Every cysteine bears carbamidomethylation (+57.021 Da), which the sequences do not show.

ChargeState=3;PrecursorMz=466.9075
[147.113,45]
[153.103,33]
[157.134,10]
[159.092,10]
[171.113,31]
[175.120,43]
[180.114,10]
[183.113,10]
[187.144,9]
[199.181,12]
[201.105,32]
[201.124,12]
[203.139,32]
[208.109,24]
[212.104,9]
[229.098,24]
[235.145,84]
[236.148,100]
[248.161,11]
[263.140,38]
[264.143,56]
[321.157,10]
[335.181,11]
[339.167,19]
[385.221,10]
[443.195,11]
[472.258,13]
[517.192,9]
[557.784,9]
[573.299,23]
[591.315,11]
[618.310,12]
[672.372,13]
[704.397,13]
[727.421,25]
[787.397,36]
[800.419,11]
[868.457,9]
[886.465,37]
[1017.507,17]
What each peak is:
m/z 147.113: y1 +K
m/z 248.161: y2 +T
m/z 385.221: y3 +H
m/z 573.299: y5 +TS
m/z 672.372: y6 +V
m/z 787.397: y7 +D
m/z 886.465: y8 +V
m/z 1017.507: y9 +M
m/z 557.784: y10²⁺ +P
m/z 171.113: b2 +GL
m/z 868.457: y8-H2O
m/z 153.103: b2-H2O
m/z 443.195: int PMVD
Best candidate: GLNPMVDVTSHTK
Confidence in the match: 0.99
Could also be: none
Mods: none | Monoisotopic mass: 1397.6973 Da | Precursor mass error: +2.4 ppm | Cleavages seen: 10 of 12 | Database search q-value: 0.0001 | Precursor neutral mass: 1397.701 Da

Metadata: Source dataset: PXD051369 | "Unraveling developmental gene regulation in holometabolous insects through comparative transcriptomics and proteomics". Sample origin: Bombyx mori. Recorded for this sample: material: whole animal; time: pupa, day 3 post-pupation; stage: pupa. The peptides come from proteins digested with trypsin. Instrument used: Orbitrap Exploris 480. Fragmentation used: HCD.